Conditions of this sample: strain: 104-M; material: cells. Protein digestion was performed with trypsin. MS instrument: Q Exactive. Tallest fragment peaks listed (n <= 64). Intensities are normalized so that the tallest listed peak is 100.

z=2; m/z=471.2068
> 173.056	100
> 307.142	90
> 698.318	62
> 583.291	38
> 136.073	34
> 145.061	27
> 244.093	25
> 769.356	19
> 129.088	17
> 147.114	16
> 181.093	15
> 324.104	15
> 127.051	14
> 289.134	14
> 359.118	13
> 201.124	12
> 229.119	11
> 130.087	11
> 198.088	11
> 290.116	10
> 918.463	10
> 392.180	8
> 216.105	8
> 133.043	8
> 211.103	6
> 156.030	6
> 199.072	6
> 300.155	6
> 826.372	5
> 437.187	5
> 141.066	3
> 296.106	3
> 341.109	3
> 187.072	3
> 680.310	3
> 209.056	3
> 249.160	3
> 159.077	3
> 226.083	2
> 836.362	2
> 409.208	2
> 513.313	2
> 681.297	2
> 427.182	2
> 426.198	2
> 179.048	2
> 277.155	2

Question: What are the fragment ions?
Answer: 147.11: y1 +K, 307.14: y2 +C(+57.02), 583.29: y4 +LY, 698.32: y5 +D, 769.36: y6 +A, 826.37: y7 +G, 173.06: b2 +DG, 244.09: b3 +A, 359.12: b4 +D, 130.09: y1-NH3, 289.13: y2-H2O, 290.12: y2-NH3, 680.31: y5-H2O, 681.30: y5-NH3, 226.08: b3-H2O, 341.11: b4-H2O, 145.06: a2, 159.08: int AD-CO, 187.07: int AD, 201.12: int DL-CO, 229.12: int DL, 249.16: int LY-CO, 277.16: int LY, 296.11: int YC(+57.02)-CO, 300.16: int ADL, 324.10: int YC(+57.02), 392.18: int DLY, 437.19: int LYC(+57.02), 133.04: immonium C(cam), 136.07: immonium Y

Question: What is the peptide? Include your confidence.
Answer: DGADLYC(+57.02)K
Reliability: near certain, 99%

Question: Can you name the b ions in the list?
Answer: b2, b3 and b4.

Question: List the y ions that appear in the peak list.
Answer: y1, y2, y4, y5, y6 and y7.

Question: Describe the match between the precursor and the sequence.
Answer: Error in ppm: +3.2 (calculated m/z 471.2053).

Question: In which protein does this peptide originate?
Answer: Chaperone protein DnaJ (dnaJ, Q57AD6), residues 263 to 270.